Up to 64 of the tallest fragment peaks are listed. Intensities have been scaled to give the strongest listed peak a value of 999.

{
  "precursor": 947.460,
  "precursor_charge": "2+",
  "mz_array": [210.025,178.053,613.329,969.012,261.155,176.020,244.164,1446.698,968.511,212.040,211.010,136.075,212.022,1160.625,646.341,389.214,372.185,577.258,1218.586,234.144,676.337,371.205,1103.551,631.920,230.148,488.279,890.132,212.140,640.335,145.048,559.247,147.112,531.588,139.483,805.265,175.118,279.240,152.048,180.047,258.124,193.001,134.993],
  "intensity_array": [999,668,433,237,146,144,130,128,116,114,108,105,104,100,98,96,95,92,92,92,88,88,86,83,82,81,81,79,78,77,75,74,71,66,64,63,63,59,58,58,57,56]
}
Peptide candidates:
* MSTKEVDEQMINVQNK (confidence 0.50)
* MSTKEVDEQMLNVQNK (confidence 0.50)
The I/L forms fit the peaks equally well.
Peak assignments (best match): y1 (147.11), y2 (261.16), y3-H2O (371.21), y3-NH3 (372.19), y3 (389.21), y4 (488.28), b5-H2O (559.25), b5 (577.26), b6 (676.34), y9 (1103.55), y10 (1218.59), y12 (1446.70)

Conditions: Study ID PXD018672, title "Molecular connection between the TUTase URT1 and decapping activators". Material from Arabidopsis thaliana was analysed. Digestion of the proteins employed trypsin.